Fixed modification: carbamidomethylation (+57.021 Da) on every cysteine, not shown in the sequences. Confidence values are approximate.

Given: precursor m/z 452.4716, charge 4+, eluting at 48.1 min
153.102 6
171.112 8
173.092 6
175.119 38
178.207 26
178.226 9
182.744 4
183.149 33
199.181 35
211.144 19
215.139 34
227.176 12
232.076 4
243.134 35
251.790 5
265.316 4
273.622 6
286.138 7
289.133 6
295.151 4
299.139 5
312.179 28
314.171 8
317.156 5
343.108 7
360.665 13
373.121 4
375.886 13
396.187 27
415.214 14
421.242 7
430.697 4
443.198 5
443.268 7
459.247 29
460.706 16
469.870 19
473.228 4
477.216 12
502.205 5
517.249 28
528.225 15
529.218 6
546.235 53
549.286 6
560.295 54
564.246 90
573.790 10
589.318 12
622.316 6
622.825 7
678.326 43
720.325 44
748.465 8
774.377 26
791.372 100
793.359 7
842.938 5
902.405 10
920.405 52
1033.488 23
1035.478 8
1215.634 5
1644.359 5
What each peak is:
ion	m/z
y1 +R	175.119
y2 +H	312.179
y3 +F	459.247
y4 +T	560.295
y5 +C	720.325
y5^2	360.665
y6 +A	791.372
y6^2	396.187
y7 +E	920.405
y7^2	460.706
y8 +L	1033.488
y8^2	517.249
y9^2 +L	573.790
y10^2 +P	622.316
y10^3	415.214
b2 +KC	289.133
b4 +ST	477.216
b5 +S	564.246
b7 +PL	774.377
y2-17	295.151
y7-18	902.405
b5-18	546.235
b5-18^2	273.622
internal PL-28	183.149
internal LL-28	199.181
internal PL	211.144
internal LE-28	215.139
internal LL	227.176
internal AC	232.076
internal LE	243.134
internal TSP	286.138
internal LEA	314.171
Candidate peptides:
* KCSTSPLLEACTFHR, 99%
Modifications: only the fixed ones; Chemical formula: C76H123N23O24S2; Calculated mass: 1805.8553 Da; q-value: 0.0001; Order taken from the database: K1-C2, S3-T4

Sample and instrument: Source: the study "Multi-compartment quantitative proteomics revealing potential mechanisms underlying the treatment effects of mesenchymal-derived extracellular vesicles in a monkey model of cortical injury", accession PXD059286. The sample was obtained from Macaca mulatta. High Select depletion of abundant plasma proteins, detergent-cocktail extraction, precipitation and on-pellet trypsin digestion (SEPOD); nano-LC on 65 cm CSH C18 column, 180 min gradient, Orbitrap Fusion Lumos DDA, 240k MS1, HCD MS2 in Orbitrap. Recorded for this sample: material: depleted plasma; health: cortical injury of primary motor cortex; time: 14 days after injury (before second infusion). Proteins were proteolysed with trypsin. The measurements used Orbitrap Fusion Lumos as the mass spectrometer and HCD for fragmentation.